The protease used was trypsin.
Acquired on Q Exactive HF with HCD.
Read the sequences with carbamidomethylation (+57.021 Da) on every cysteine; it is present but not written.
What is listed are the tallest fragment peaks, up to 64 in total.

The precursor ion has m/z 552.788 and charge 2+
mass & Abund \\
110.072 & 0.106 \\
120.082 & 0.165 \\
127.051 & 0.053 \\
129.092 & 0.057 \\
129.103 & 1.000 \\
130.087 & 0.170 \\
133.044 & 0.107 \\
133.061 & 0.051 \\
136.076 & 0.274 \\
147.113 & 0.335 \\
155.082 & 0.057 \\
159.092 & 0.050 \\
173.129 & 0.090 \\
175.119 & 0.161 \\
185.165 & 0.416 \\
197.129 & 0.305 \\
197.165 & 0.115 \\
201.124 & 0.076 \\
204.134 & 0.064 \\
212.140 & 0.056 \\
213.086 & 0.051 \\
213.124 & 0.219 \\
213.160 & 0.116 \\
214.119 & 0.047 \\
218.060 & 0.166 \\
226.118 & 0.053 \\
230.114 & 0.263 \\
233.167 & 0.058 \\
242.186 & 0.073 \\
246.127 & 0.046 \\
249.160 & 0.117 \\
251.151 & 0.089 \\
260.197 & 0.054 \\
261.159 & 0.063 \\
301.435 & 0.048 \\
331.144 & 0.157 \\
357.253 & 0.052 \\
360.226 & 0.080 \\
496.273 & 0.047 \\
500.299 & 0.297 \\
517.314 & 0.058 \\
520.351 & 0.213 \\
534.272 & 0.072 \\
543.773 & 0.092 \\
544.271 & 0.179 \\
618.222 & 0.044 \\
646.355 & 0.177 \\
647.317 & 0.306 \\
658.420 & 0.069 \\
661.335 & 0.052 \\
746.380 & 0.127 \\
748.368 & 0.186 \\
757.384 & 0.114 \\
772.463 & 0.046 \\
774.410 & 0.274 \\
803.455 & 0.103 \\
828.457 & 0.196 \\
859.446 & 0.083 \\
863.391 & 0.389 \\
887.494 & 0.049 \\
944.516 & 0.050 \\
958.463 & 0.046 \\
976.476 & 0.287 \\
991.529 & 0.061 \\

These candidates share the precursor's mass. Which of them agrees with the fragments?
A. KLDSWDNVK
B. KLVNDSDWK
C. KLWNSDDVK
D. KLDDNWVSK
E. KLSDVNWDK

Candidate A. The counts of b and y ions that match are 8 for A, 5 for B, 5 for C, 6 for D and 6 for E.

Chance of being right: 99%
Matched peaks: y1-18 129.103, y1-17 130.087, y1 147.113, imm. W 159.092, b2 242.186, y3 360.226, parent-17^2 544.271, y5 661.335, y6 748.368, y7 863.391, b8 958.463, y8 976.476